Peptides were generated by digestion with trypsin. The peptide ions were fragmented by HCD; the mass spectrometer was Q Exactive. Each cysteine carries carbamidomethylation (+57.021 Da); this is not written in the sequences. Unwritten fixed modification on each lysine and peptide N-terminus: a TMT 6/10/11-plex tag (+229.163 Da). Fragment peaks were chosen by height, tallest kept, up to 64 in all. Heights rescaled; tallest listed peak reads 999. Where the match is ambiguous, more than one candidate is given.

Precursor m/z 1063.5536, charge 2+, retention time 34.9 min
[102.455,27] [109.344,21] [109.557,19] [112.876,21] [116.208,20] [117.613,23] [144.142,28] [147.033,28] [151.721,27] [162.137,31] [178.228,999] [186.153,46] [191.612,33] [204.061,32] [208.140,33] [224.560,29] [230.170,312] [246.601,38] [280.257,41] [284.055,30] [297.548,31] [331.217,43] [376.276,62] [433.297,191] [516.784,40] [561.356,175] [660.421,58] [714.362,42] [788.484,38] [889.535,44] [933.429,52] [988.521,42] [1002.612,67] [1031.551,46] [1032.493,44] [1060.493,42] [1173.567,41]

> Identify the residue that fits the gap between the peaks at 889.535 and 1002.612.
The residue mass of leucine or isoleucine (L/I) is 113.084, which matches the gap of 113.077.

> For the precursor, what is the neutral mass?
2125.093 Da, from (m/z − 1.00728) × 2.

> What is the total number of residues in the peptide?
The peptide is 15 residues long.

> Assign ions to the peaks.
376.28 (y1), 433.30 (y2), 561.36 (y3), 660.42 (y4), 788.48 (y5), 889.54 (y6), 1002.61 (y7), 331.22 (b1), 714.36 (b5-CH4SO), 1060.49 (b8-CH4SO), 1031.55 (precursor-CH4SO(2+)), 230.17 (intact tag)

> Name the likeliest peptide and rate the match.
TM(+15.99)EGNSCVLTQVQGK
Conf.: 0.99
Next best: none found

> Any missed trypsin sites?
None were missed.

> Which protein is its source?
Uncharacterized protein C12orf60 homolog (Q4KLZ4), residues 229 to 243.

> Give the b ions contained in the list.
b1.